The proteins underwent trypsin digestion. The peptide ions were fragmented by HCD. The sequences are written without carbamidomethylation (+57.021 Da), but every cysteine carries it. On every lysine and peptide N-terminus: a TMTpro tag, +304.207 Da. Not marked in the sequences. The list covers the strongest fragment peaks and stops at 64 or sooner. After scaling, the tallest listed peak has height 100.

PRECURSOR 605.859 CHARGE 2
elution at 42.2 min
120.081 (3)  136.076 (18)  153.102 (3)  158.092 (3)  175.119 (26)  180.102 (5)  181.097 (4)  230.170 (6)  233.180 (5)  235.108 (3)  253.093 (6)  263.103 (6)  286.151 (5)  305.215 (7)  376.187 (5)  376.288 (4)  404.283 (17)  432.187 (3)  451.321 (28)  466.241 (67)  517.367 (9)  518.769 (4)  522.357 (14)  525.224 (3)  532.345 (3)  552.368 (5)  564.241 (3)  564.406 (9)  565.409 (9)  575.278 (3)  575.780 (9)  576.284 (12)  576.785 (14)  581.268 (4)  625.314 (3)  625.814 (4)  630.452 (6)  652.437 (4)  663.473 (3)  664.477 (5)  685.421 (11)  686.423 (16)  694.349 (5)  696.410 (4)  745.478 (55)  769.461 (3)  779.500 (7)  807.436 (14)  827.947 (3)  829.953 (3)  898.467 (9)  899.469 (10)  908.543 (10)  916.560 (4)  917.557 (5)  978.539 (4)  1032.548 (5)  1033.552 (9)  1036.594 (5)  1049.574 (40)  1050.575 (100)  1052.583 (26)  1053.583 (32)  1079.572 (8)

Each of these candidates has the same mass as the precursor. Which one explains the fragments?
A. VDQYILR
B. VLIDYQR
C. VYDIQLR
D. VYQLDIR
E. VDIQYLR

Candidate B, VLIDYQR.

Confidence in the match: confident
Peak assignments:
  466.24 y3
  745.48 b4
  175.12 y1
  136.08 imm. Y
  404.28 b1
  807.44 y6
  908.54 b5
  517.37 b2
  305.22 cleaved tag
  630.45 b3
  286.15 y2-NH3
  1036.59 b6
  694.35 y5
  581.27 y4
  376.29 a1
  158.09 y1-NH3
  564.24 y4-NH3